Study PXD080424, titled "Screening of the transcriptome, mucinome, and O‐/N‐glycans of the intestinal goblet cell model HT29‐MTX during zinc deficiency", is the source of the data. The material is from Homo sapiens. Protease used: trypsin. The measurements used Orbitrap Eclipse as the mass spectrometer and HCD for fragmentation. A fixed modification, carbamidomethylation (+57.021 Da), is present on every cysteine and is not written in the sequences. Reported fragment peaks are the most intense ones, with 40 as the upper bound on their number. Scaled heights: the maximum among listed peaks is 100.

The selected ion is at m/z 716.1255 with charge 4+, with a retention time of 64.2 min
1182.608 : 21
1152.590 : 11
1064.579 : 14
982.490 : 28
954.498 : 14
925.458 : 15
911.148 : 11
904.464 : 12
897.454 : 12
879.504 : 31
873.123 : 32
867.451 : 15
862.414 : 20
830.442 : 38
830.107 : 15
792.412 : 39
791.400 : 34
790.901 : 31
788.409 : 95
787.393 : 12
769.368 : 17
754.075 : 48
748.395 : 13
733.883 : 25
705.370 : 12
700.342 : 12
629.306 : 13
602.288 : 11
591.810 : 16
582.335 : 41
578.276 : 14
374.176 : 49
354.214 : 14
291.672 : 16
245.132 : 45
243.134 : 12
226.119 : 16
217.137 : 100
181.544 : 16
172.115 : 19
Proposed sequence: MLEIDPQKVNINGGAVSLGHPIGMSGAR
Certainty: probable
PTMs: none; Monoisotopic mass: 2860.4688 Da; Backbone bonds with an ion: 13 of 27; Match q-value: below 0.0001; Organism: Homo sapiens; Precursor neutral mass: 2860.473 Da
Identified fragments: [(217.137, "a2"), (226.119, "internal PQ"), (243.134, "internal LE"), (245.132, "b2"), (354.214, "internal PQK"), (374.176, "b3"), (578.276, "y6"), (591.810, "y12++"), (602.288, "b5"), (705.370, "y15++"), (733.883, "y16++"), (754.075, "y23+++"), (788.409, "y8"), (790.901, "b15++"), (791.400, "b15++ isotope"), (792.412, "y24+++"), (830.107, "y25+++"), (830.442, "y25+++ isotope"), (873.123, "y26+++"), (904.464, "y19++"), (925.458, "y9"), (954.498, "parent+++"), (982.490, "y10"), (1182.608, "y12")]
Looks chimeric with: HTFSGVASVESSSGEAFHVGKTPIVGQPSIPGGPVR (5+), giving y6 582.335, b6 629.306, b7 700.342, y9 879.504, y11 1064.579